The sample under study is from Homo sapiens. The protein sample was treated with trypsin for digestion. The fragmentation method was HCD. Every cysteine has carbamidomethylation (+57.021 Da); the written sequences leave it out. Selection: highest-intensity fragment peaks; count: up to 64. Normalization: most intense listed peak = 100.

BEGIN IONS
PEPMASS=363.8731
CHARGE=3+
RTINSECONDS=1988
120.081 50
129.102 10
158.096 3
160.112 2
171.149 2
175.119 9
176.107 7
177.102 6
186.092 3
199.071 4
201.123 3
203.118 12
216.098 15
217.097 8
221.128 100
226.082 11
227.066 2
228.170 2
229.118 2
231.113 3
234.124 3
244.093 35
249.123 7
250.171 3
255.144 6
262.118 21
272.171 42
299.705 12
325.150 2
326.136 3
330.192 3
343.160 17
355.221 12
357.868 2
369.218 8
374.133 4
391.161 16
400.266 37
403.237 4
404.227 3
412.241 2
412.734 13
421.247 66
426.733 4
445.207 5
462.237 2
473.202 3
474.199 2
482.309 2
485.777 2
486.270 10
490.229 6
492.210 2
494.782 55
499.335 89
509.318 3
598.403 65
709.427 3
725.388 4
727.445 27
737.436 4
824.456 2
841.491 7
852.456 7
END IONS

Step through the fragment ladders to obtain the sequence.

The precursor m/z of 363.8731 at charge 3+ translates to a neutral mass of 1088.597 Da.

The y series is read from the C-terminus and starts from water plus a proton (19.018):
y1 175.119: +156.101 = R
y2 272.171: +97.052 = P
y3 400.266: +128.095 = K
y4 499.335: +99.069 = V
y5 598.403: +99.068 = V
y6 727.445: +129.042 = perhaps E
y7 841.491: +114.046 = N
Last y -> MH+ (whole peptide): 248.11 = possibly F + T (order not shown)

b ladder, read from the N-terminal end, beginning with a proton (1.007):
b2 249.123: +248.116 = possibly F + T (order not shown)
b4 492.210: +243.087 = possibly D + Q, or E + N, or G + W (order not shown)

That gives {248.116}N{129.042}VVKPR; these steps do not settle the rest.

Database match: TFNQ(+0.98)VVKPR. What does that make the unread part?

TF accounts for the 248.116 gap (calc. 248.116).
Q(+0.98) accounts for the 129.042 gap (calc. 129.043).
The whole peptide comes to 1088.598 Da, against 1088.597 measured.

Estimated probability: 95%
Peak identities: {"175.119": "y1", "272.171": "y2", "400.266": "y3", "499.335": "y4", "250.171": "y4(2+)", "598.403": "y5", "299.705": "y5(2+)", "727.445": "y6", "841.491": "y7", "421.247": "y7(2+)", "494.782": "y8(2+)", "330.192": "y8(3+)", "249.123": "b2", "492.210": "b4", "255.144": "y2-17", "482.309": "y4-17", "824.456": "y7-17", "412.734": "y7-17(2+)", "486.270": "y8-17(2+)", "231.113": "b2-18", "474.199": "b4-18", "221.128": "a2", "357.868": "prec-18(3+)", "201.123": "internal Q(+0.98)V-28", "216.098": "internal NQ(+0.98)-28", "228.170": "internal VK", "229.118": "internal Q(+0.98)V", "234.124": "internal FN-28", "244.093": "internal NQ(+0.98)", "262.118": "internal FN", "343.160": "internal NQ(+0.98)V", "391.161": "internal FNQ(+0.98)", "490.229": "internal FNQ(+0.98)V", "120.081": "imm F"}